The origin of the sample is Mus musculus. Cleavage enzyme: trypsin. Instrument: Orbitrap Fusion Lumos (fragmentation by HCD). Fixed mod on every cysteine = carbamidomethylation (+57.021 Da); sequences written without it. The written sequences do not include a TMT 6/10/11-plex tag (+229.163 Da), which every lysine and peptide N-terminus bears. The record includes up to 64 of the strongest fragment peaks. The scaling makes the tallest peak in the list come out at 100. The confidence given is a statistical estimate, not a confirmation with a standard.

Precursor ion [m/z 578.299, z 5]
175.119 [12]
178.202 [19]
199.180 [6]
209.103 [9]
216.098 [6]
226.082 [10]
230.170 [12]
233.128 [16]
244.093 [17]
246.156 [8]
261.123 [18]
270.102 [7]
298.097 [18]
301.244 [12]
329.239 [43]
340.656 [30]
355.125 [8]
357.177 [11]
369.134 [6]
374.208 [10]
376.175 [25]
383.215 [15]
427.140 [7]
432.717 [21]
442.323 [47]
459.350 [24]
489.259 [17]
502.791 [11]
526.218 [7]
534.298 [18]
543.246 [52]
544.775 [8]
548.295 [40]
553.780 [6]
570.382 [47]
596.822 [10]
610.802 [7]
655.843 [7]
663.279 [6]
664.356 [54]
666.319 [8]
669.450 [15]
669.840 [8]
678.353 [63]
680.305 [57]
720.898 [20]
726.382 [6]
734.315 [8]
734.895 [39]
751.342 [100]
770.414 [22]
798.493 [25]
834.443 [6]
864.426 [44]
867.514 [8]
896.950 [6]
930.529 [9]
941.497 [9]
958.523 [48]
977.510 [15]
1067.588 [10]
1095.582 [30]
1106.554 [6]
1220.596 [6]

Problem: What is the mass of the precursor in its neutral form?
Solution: 2886.459 Da, the result of (m/z minus 1.00728) times 5.

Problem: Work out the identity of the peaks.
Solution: 175.12 (y1) | 246.16 (y2) | 383.22 (y3) | 543.25 (y4) | 680.31 (y5) | 340.66 (y5²⁺) | 751.34 (y6) | 376.18 (y6²⁺) | 864.43 (y7) | 432.72 (y7²⁺) | 977.51 (y8) | 489.26 (y8²⁺) | 1106.55 (y9) | 553.78 (y9²⁺) | 1220.60 (y10) | 610.80 (y10²⁺) | 896.95 (y15²⁺) | 329.24 (b1) | 442.32 (b2) | 570.38 (b3) | 669.45 (b4) | 798.49 (b5) | 958.52 (b6) | 1095.58 (b7) | 548.30 (b7²⁺) | 596.82 (b8²⁺) | 678.35 (b9²⁺) | 734.90 (b10²⁺) | 770.41 (b11²⁺) | 834.44 (b12²⁺) | 526.22 (y4-NH3) | 663.28 (y5-NH3) | 734.32 (y6-NH3) | 544.78 (y9-H2O²⁺) | 666.32 (y11-NH3²⁺) | 941.50 (b6-NH3) | 669.84 (b9-NH3²⁺) | 726.38 (b10-NH3²⁺) | 301.24 (a1) | 930.53 (a6) | 1067.59 (a7) | 209.10 (internal AH) | 216.10 (internal NE-CO) | 226.08 (internal NE-H2O) | 233.13 (internal PY-CO) | 244.09 (internal NE) | 261.12 (internal PY) | 270.10 (internal CH-CO) | 298.10 (internal CH) | 357.18 (internal QVE) | 369.13 (internal AHC) | 374.21 (internal PYL) | 427.14 (internal ECH) | 230.17 (intact tag)

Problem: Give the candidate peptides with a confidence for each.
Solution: VLQVECHPYLAQNELIAHCHAR (prob. 99%)

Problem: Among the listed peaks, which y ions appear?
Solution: y1, y2, y3, y4, y5, y6, y7, y8, y9, y10 and y15.

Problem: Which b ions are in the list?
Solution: b1, b2, b3, b4, b5, b6, b7, b8, b9, b10, b11 and b12.

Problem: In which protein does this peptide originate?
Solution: Aldo-keto reductase family 1 member A1 (Akr1a1, Q9JII6), residues 182 to 203.